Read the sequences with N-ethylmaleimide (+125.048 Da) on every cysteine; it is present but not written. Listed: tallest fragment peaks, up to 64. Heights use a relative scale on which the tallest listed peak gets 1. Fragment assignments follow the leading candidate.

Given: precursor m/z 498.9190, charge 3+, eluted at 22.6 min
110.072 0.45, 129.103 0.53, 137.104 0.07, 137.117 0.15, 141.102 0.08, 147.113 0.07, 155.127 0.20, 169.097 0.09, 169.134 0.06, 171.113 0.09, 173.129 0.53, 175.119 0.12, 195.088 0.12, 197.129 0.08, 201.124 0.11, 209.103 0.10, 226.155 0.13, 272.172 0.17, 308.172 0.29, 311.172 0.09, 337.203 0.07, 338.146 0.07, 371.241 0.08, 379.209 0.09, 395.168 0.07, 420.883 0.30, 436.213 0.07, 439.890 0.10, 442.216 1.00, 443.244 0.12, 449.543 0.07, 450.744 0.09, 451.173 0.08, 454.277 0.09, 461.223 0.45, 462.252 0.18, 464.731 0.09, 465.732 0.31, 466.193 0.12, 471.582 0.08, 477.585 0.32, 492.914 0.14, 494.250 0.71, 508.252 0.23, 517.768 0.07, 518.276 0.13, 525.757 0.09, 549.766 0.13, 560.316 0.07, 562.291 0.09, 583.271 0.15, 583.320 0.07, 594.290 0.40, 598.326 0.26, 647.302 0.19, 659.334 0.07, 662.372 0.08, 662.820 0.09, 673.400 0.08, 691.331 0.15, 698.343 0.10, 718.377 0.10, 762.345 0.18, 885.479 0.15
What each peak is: y1+ = 175.119 | y2+ = 272.172 | y3+ = 371.241 | y4+ = 518.276 | y6+ = 762.345 | y8++ = 494.250 | y10++ = 594.290 | y11++ = 662.820 | y11+++ = 442.216 | y12++ = 691.331 | y12+++ = 461.223 | b2+ = 171.113 | b3+ = 308.172 | b4+ = 379.209 | b5+ = 508.252 | y4-CH4SO+ = 454.277 | y5-CH4SO+ = 583.320 | y6-CH4SO+ = 698.343 | y8-CH4SO++ = 462.252 | y9-H2O++ = 549.766 | y10-CH4SO++ = 562.291 | y12-CH4SO++ = 659.334 | parent-CH4SO+++ = 477.585 | parent-H2O+++ = 492.914 | int(HAE) = 338.146 | int(GHAE) = 395.168 | immonium H = 110.072
Candidates, best first:
#1 LGHAEPKDEM(+15.99)VPR (confidence 99%)
Mods: oxidation on M10
Bonds covered: 10 of 12
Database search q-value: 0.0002
Species: Drosophila melanogaster
Observed mass: 1493.735 Da
Order not fixed by the main ion series: P6-K7, D8-E9

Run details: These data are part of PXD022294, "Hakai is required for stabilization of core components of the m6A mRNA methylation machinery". Sample organism: Drosophila melanogaster. Recorded for this sample: strain: S2R+; material: cells; silac mix: Hakai knockdown (heavy) vs lacZ control knockdown (light), forward. Enzyme: trypsin. MS2 spectra: HCD, acquired on Q Exactive Plus.